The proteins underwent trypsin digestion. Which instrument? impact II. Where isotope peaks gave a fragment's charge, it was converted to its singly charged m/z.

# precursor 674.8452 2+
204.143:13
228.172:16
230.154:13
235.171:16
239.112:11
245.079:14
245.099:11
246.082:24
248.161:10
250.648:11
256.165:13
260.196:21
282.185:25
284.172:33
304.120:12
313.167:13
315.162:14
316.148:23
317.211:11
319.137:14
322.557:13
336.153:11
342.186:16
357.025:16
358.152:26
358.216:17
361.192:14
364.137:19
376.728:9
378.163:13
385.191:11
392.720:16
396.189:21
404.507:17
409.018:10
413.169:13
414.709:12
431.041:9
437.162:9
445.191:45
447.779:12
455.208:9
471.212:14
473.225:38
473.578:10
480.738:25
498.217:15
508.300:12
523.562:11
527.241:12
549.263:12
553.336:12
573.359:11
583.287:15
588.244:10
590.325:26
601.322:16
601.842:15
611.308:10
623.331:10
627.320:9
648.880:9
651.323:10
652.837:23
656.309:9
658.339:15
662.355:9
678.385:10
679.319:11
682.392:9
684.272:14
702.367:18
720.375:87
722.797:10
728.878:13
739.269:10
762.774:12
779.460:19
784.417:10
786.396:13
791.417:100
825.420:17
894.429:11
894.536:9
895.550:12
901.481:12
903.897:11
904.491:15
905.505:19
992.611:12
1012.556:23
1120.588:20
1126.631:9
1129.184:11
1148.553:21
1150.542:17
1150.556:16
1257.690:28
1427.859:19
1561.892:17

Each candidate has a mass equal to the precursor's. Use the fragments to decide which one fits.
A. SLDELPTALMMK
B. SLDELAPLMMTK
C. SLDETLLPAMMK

(B)

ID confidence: almost certain
Fragment ions:
230.154,y2-H2O
248.161,y2
316.148,b3
361.192,y3-H2O
364.137,internal MMT
445.191,b4
473.225,internal PLMM
611.308,b6-H2O
623.331,y5
702.367,y6-H2O
720.375,y6
791.417,y7
904.491,y8
1148.553,y10